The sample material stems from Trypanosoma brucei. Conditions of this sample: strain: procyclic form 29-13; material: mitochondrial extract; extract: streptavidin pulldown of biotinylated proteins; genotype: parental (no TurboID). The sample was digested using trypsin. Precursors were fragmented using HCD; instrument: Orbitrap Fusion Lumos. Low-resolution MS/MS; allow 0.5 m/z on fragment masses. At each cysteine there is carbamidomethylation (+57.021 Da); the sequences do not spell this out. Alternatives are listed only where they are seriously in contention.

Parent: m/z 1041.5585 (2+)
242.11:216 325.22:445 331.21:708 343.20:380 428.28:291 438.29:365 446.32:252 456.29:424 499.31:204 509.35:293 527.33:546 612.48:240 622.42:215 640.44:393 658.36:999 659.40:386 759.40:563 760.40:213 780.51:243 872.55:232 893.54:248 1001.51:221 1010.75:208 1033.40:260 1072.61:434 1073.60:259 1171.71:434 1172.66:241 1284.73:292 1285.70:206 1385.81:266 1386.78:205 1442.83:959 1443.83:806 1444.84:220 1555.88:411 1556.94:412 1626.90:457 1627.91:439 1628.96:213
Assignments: {"y6": 658.36, "y14": 1442.83, "y14 isotope": 1443.83, "y3": 331.21, "y7": 759.40, "b6": 527.33, "y16": 1626.90, "b4-H2O": 325.22, "y16 isotope": 1627.91, "y10": 1072.61, "y11": 1171.71, "b5": 456.29, "y15 isotope": 1556.94, "y15": 1555.88, "b7": 640.44, "y6 isotope": 659.40, "b4": 343.20, "b5-H2O": 438.29, "b6-H2O": 509.35, "y12": 1284.73, "a5 or y4-H2O": 428.28, "y13": 1385.81, "y10 isotope": 1073.60, "y4": 446.32, "b10-H2O": 893.54, "b9-H2O": 780.51, "y11 isotope": 1172.66, "a7": 612.48, "y8": 872.55, "y9": 1001.51, "b3": 242.11, "b7-H2O": 622.42, "y7 isotope": 760.40, "b11": 1010.75, "y12 isotope": 1285.70, "y13 isotope": 1386.78, "a6": 499.31}
Candidate sequences:
1. PGSTIALGTLVAEITPDDPSK (secure, 99%)
Modifications: none | Elemental formula: C91H152N22O33 | Bond coverage: 15 of 20 | Precursor neutral mass: 2081.102 Da | Order taken from the database: P1-S3, P16-D17, P19-K21